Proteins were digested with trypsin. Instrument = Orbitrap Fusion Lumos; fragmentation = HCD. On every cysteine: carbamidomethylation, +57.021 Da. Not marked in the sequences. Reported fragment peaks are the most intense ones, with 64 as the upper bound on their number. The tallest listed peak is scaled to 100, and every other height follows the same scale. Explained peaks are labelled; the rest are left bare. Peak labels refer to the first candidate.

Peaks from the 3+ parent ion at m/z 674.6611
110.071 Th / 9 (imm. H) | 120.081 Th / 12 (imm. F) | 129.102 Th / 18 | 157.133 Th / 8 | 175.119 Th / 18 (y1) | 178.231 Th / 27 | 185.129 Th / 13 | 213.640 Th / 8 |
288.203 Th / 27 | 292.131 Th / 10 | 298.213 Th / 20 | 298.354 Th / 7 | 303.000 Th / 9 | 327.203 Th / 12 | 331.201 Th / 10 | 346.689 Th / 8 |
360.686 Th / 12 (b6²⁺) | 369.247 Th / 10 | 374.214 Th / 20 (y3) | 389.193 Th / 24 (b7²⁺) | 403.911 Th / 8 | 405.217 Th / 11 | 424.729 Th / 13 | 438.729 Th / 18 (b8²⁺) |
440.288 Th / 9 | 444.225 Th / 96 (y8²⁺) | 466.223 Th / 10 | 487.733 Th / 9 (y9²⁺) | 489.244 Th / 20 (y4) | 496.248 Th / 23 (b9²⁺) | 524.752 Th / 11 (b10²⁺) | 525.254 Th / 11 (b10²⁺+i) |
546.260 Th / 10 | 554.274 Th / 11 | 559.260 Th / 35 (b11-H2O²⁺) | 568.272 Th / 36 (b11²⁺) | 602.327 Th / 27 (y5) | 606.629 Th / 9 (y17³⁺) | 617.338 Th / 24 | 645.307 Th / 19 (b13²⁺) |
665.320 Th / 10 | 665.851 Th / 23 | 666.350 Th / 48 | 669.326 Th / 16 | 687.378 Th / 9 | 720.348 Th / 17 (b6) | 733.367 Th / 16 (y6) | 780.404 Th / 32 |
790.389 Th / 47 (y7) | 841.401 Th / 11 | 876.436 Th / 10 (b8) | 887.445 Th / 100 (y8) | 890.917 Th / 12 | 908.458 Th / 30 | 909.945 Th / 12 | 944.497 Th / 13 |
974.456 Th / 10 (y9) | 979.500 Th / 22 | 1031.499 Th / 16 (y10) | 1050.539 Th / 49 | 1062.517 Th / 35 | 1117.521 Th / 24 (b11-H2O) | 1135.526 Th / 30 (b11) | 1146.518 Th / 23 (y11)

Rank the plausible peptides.
GFHQLHGVDGSPGMLDQAR
Assignment confidence: 99%